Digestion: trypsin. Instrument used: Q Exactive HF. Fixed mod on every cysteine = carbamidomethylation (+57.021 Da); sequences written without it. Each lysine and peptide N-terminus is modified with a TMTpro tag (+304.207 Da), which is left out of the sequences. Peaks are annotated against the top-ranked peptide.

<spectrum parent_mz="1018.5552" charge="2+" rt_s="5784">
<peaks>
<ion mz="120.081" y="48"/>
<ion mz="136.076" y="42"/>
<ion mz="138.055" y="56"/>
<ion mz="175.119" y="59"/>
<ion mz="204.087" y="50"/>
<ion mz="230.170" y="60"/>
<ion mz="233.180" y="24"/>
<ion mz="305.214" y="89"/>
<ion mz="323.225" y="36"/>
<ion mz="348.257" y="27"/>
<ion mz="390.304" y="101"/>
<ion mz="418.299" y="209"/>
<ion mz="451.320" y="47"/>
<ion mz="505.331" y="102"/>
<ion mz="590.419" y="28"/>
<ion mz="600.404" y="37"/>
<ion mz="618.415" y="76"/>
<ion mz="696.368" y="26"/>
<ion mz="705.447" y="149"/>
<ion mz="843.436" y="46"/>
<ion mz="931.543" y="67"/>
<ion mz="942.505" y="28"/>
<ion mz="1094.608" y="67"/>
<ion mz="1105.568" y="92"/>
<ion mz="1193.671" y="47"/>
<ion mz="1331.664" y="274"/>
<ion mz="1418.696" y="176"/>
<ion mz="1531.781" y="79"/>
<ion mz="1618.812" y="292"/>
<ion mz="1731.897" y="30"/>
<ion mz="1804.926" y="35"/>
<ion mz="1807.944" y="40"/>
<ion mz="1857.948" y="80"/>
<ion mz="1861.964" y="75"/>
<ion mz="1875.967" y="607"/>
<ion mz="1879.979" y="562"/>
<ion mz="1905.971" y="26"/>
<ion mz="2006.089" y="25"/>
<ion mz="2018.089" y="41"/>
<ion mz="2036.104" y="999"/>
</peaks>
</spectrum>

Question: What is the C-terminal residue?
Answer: Arginine (R).

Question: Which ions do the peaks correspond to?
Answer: y1 175.119 | y6 696.368 | y7 843.436 | y8 942.505 | y9 1105.568 | y11 1331.664 | y12 1418.696 | y13 1531.781 | y14 1618.812 | b1 418.299 | b2 505.331 | b3 618.415 | b4 705.447 | b6 931.543 | b7 1094.608 | b8 1193.671 | b3-18 600.404 | a1 390.304 | a3 590.419 | precursor 2036.104 | Imm-F 120.081 | Imm-Y 136.076 | whole tag 305.214

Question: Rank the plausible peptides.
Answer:
* ISLSPEYVFSVSTFR (99%)

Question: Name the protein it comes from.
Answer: Collagen alpha-3(VI) chain (Col6a3, A0A8I6AHL9), residues 1379 to 1393; it is shared, with other genes numbering 1.

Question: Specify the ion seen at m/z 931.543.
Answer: Ion b6 is the peak at m/z 931.543: the first 6 residues (ISLSPE), charge 1+.

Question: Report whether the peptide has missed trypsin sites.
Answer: Zero missed sites.

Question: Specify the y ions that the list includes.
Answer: y1, y6, y7, y8, y9, y11, y12, y13 and y14.